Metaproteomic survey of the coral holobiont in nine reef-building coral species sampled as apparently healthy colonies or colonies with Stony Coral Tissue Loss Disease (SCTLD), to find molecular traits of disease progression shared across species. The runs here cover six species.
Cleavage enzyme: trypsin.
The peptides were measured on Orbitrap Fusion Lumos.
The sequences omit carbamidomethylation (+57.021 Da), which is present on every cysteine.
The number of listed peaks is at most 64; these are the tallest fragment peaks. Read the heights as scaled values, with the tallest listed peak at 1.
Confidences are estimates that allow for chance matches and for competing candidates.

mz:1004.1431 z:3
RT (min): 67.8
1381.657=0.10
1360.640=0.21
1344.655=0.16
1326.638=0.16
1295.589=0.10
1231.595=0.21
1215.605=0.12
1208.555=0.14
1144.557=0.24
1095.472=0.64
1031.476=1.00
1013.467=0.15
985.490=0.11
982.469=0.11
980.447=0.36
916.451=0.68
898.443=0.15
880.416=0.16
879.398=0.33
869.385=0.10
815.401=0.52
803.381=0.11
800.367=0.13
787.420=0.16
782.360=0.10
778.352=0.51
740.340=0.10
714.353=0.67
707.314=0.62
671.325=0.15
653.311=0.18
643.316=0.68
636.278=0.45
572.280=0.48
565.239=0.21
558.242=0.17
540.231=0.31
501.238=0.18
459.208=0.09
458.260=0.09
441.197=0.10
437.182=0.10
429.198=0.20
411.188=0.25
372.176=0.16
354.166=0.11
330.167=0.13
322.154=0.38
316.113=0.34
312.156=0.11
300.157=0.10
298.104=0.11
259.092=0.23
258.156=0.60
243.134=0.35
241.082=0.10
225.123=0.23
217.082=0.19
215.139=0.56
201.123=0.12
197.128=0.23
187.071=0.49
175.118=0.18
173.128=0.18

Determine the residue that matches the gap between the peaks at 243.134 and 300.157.
The gap equals 57.023 and corresponds to glycine (G), which has a residue mass of 57.021.

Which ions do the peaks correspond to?
1031.476 y10-CH4SO | 916.451 y9-CH4SO | 643.316 y6-CH4SO | 714.353 y7-CH4SO | 1095.472 y10 | 707.314 y6 | 258.156 y2-CH4SO | 215.139 a2 | 815.401 y8-CH4SO | 778.352 y7 | 187.071 int. GE | 572.280 y5-CH4SO | 636.278 y5 | 322.154 y2 | 980.447 y9 | 243.134 b2 | 316.113 int. GEE | 879.398 y8 | 540.231 b5-H2O | 411.188 b4-H2O | 1144.557 y11-CH4SO | 225.123 b2-H2O | 259.092 int. EE | 1231.595 y12-CH4SO | 565.239 y4 | 1360.640 y13-CH4SO | 429.198 b4 | 217.082 int. ES | 173.128 int. SL-CO | 501.238 y4-CH4SO | 653.311 b6-H2O | 175.118 y1 | 558.242 b5 | 1344.655 b12 | 372.176 int. EEL | 1326.638 b12-H2O | 671.325 b6 | 1208.555 y11 | 330.167 int. LES | 800.367 b7 | 201.123 int. SL | 1215.605 b11 | 982.469 b9-H2O | 312.156 int. LES-H2O | 298.104 int. GEE-H2O | 354.166 int. EEL-H2O | 437.182 y3 | 241.082 int. EE-H2O | 869.385 b8-H2O | 1295.589 y12 | 782.360 b7-H2O | 300.157 b3 | 458.260 int. ESLK | 459.208 int. ELES

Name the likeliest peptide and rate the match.
ELGEELESLKSELEESIDTTAAAQDM[Oxidation]R 0.99

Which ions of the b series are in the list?
b2, b3, b4, b5, b6, b7, b11 and b12.

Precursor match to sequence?
Calculated m/z 1004.1397 implies an error of +3.4 ppm.

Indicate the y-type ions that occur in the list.
y1, y2, y3, y4, y5, y6, y7, y8, y9, y10, y11 and y12.